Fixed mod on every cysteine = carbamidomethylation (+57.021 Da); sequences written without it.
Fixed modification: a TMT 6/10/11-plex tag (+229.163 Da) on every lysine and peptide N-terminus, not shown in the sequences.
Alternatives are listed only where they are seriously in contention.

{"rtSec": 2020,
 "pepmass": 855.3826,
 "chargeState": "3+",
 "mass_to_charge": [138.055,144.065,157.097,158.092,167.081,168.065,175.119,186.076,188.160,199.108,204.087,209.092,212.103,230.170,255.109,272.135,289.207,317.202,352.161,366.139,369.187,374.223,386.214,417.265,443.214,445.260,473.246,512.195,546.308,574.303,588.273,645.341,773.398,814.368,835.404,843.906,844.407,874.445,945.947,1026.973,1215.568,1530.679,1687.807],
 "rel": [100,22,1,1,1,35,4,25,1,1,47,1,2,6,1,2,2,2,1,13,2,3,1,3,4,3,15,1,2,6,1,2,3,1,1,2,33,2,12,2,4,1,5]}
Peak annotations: y1 +R 175.119; y3 +PN 386.214; y4 +S 473.246; y5 +D 588.273; y7 +PE 814.368; b1 +S 317.202; b2 +G 374.223; b3 +A 445.260; b4 +E 574.303; b5 +A 645.341; b6 +Q 773.398; b7 +T 874.445; b10 +PED 1215.568; y1-NH3 158.092; y2-NH3 272.135; y3-NH3 369.187; a1 289.207; a3 417.265; a4 546.308; ox HexNAc fragment 138.055; ox HexNAc fragment 144.065; ox HexNAc-2H2O 168.065; ox HexNAc-H2O 186.076; ox HexNAc 204.087; ox HexHexNAc 366.139; ox HexHexNAcFuc 512.195; Y0^2+ 844.407; Y1^2+ 945.947; Y0 1687.807; internal TP 199.108; internal PN 212.103; whole tag 230.170
Likeliest peptide: SGAEAQTPEDSPN[Glycan:HexNAc2Hex2Fuc1]R
Estimated probability: 0.90
Mods: an N-glycan of composition HexNAc2Hex2Fuc1 on N13 | Molecular formula: C99[13C]4H167N22[15N]O52 | Mass error: +1.0 ppm | Explained intensity: 95% | Cleavages seen: 11 of 13 | Neutral mass: 2563.126 Da

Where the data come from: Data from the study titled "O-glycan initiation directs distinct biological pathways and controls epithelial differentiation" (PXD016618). Taxon: Homo sapiens. Sample details: run type: fraction series; strain: HaCaT; material: keratinocyte cell line; extract: Jacalin lectin enriched desialylated O-glycopeptides; method: TMT10plex, Orbitrap Fusion, HCD/ETD; mixed conditions: wild type, GALNT1 knockout, GALNT2 knockout, GALNT3 knockout (three clones each); fraction: high pH wash. Digestion was done with trypsin.